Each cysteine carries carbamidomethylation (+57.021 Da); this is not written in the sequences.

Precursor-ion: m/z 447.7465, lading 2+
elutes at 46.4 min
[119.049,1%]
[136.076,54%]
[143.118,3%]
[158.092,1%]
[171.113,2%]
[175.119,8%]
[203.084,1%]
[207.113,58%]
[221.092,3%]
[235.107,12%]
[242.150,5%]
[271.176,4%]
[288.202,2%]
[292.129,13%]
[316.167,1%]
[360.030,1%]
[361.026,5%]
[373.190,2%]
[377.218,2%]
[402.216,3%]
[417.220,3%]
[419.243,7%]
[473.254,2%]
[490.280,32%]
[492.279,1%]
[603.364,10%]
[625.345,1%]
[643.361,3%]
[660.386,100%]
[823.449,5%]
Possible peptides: {"AYGLAMLR": "confident"}
Molecular formula: C40H67N11O10S
Matched intensity: 96%
Bonds covered: 7 of 7
From protein: G-patch domain and KOW motifs-containing protein (GPKOW, Q92917)
Location: 166-173
Stretches of unproven order: none
Interpreted peaks: Y immonium at 136.076; int GL-CO at 143.118; y1-NH3 at 158.092; int GL at 171.113; y1 at 175.119; int AM at 203.084; a2 at 207.113; int YG at 221.092; b2 at 235.107; int GLA at 242.150; y2-NH3 at 271.176; y2 at 288.202; b3 at 292.129; int LAM at 316.167; int GLAM at 373.190; y3-NH3 at 402.216; y3 at 419.243; y4-NH3 at 473.254; y4 at 490.280; y5 at 603.364; y6-NH3 at 643.361; y6 at 660.386; y7 at 823.449

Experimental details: In terms of species, the sample is from Homo sapiens. Fragmentation mode: HCD.